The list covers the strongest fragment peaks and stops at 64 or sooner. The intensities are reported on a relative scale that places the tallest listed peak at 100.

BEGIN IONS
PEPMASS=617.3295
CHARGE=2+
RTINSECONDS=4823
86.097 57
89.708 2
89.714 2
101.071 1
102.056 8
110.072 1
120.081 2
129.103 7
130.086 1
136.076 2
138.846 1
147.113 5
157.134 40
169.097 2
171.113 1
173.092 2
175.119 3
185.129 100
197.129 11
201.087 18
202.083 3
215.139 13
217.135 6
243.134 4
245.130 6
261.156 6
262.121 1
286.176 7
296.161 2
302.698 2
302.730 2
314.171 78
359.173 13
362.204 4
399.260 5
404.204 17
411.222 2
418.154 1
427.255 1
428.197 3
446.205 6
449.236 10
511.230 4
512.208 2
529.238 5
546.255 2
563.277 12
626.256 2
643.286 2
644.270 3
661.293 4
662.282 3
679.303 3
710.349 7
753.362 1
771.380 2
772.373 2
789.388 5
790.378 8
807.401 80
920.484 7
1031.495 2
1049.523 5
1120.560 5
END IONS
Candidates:
* IAEIPFNSTNK | 0.99
Modifications: none
Formula: C55H88N14O18
Calculated monoisotopic mass: 1232.6401 Da
Precursor mass error: +3.5 ppm
Explained intensity: 90%
From protein: Sodium/potassium-transporting ATPase subunit alpha (eat-6, Q27461)
Position in protein: 454-464
Species: Caenorhabditis elegans
Residues the ladder does not order: none
Explained peaks:
185.129 b2
807.401 y7
314.171 b3
86.097 imm. L/I
157.134 a2
201.087 int. AE
404.204 y7 2+
215.139 int. EI-CO
359.173 int. PFN
563.277 y5
449.236 y4
790.378 y7-NH3
102.056 imm. E
286.176 a3
920.484 y8
710.349 y6
129.103 y1-H2O
217.135 int. PF-CO
245.130 int. PF
446.205 int. PFNS
261.156 y2
1120.560 y10
1049.523 y9
399.260 a4
147.113 y1
789.388 y7-H2O
362.204 y3
243.134 int. EI
661.293 int. PFNSTN
202.083 int. NS
546.255 y5-NH3
120.081 imm. F
296.161 b3-H2O
411.222 int. AEIP
173.092 int. AE-CO
427.255 b4
130.086 y1-NH3
262.121 int. FN

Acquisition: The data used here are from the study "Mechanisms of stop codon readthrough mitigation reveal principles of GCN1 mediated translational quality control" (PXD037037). Species listed for the study: Caenorhabditis elegans and Homo sapiens. The peptides result from digestion with trypsin. Mass spectrometer Q Exactive HF, fragmentation HCD.